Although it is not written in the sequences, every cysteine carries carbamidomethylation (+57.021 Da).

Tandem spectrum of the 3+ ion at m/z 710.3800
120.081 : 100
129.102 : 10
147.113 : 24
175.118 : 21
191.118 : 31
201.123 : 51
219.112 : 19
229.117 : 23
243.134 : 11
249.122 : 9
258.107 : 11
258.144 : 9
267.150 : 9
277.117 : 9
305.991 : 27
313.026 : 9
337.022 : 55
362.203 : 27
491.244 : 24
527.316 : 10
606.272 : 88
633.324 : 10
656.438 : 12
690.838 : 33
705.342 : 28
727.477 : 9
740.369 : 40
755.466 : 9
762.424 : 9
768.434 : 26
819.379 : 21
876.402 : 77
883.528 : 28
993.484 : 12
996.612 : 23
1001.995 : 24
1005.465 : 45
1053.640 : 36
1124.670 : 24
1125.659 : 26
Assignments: y1-H2O at 129.10 | y1 at 147.11 | int(Q(+0.98)L) at 243.13 | int(GAE) at 258.11 | y2-NH3 at 258.14 | y3 at 362.20 | y4 at 491.24 | b10^2 at 527.32 | y5 at 606.27 | y6 at 705.34 | b15^2 at 762.42 | y7 at 819.38 | y8 at 876.40 | b8 at 883.53 | b9 at 996.61 | y9 at 1005.47 | b10 at 1053.64 | b11 at 1124.67
Ranked matches: {"KLLAKAEQ(+0.98)LGAEGNVDESQK": 0.90}
Modifications: deamidation on Q8; Precursor error: +8.0 ppm; Share of listed intensity explained: 47%; Bond coverage: 11 of 19; Protein match: Putative RNA-binding protein Luc7-like 1 (LUC7L, Q9NQ29); Precursor neutral mass: 2128.118 Da; Residues the ladder does not order: K1-Q8, S18-Q19

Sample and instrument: The sample comes from Homo sapiens. For these spectra the fragmentation method was HCD.